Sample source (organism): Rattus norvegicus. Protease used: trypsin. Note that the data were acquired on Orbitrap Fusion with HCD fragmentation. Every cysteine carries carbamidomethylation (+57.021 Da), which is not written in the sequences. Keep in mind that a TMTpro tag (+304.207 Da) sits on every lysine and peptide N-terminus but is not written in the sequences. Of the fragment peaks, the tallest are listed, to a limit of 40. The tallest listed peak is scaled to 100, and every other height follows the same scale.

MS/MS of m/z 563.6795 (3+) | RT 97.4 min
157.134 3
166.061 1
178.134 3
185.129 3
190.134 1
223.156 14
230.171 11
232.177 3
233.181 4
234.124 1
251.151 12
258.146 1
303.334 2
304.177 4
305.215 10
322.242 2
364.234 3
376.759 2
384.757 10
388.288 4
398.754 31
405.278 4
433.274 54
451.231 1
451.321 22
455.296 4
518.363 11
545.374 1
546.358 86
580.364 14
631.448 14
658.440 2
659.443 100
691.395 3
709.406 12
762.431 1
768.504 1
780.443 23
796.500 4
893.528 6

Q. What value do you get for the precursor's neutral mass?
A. It is 1688.017 Da, since (m/z − 1.00728) × 3 gives that value.

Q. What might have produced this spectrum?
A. {"QLLHLAEEK": "99%"}

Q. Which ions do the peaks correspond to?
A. 157.134 internal-LA-CO; 185.129 internal-LA; 223.156 internal-LH-CO; 251.151 internal-LH; 305.215 intact tag; 364.234 internal-LLH; 398.754 b4(2+); 405.278 a1; 433.274 b1; 451.231 internal-HLAE; 451.321 y1; 455.296 b5(2+); 518.363 a2; 546.358 b2; 580.364 y2; 631.448 a3; 659.443 b3; 691.395 y3-H2O; 709.406 y3; 762.431 y4-H2O; 768.504 a4; 780.443 y4; 796.500 b4; 893.528 y5